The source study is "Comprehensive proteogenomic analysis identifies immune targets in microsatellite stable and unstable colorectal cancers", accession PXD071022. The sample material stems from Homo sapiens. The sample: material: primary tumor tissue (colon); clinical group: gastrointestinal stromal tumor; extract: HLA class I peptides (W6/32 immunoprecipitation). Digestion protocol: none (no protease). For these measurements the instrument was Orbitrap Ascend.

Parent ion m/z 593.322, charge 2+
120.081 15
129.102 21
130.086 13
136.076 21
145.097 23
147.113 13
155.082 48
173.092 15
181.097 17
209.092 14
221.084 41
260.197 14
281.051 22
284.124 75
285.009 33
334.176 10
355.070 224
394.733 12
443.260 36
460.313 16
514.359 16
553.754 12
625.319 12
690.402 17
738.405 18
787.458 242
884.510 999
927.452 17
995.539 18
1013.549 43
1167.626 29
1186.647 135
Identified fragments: 147.113 y1, 260.197 y2, 460.313 y4, 690.402 y6, 787.458 y7, 884.510 y8, 1013.549 y9, 173.092 b2, 129.102 y1-H2O, 130.086 y1-NH3, 995.539 y9-H2O, 155.082 b2-H2O, 284.124 b3-H2O, 145.097 a2, 625.319 internal PPTESL
Candidate: ATEPPTESLLK
Reliability: 99%
Elemental formula: C52H88N12O19; Calculated monoisotopic mass: 1184.6289 Da; Intensity explained: 70%; Neutral mass: 1184.629 Da